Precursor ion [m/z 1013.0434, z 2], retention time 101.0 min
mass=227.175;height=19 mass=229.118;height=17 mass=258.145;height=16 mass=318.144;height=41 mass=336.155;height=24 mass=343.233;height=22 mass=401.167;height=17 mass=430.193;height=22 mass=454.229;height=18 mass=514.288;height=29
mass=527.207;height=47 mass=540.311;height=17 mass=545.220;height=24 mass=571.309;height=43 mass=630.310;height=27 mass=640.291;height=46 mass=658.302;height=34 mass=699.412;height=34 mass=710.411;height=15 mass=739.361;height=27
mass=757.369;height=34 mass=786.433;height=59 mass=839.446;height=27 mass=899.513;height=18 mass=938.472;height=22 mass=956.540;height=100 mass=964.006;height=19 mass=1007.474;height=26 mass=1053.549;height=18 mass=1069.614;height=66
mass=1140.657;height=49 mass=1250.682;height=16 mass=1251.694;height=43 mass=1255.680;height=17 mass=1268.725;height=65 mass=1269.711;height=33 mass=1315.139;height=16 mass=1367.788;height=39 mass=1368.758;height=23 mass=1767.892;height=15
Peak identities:
- 514.288: y5
- 571.309: y6 +G
- 699.412: y7 +K
- 786.433: y8 +S
- 899.513: y9 +L
- 956.540: y10 +G
- 1069.614: y11 +L
- 1140.657: y12 +A
- 1268.725: y13 +Q
- 1367.788: y14 +V
- 258.145: b3 +SGL
- 430.193: b5 +GD
- 545.220: b6 +D
- 658.302: b7 +L
- 757.369: b8 +V
- 229.118: y2-H2O
- 1251.694: y13-NH3
- 527.207: b6-H2O
- 640.291: b7-H2O
- 739.361: b8-H2O
- 938.472: b10-H2O
- 630.310: a7
- 401.167: int(LGDD)
Match: SGLGDDLVQALGLSKGPGLEV
P(correct): 0.99
Mods: none; Chemical formula: C88H149N23O31; Calculated monoisotopic mass: 2024.0790 Da; Precursor mass error: -3.3 ppm; Share of listed intensity explained: 71%; Bond coverage: 13 of 20; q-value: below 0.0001; Source protein: FH1/FH2 domain-containing protein 1 (FHOD1, Q9Y613)

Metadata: Organism: Homo sapiens. Recorded for this sample: strain: HEK293; material: cell lysate; extract: GFP-Trap affinity pull-down. Proteins were proteolysed with trypsin. Instrument: Q Exactive HF-X; fragmentation: HCD.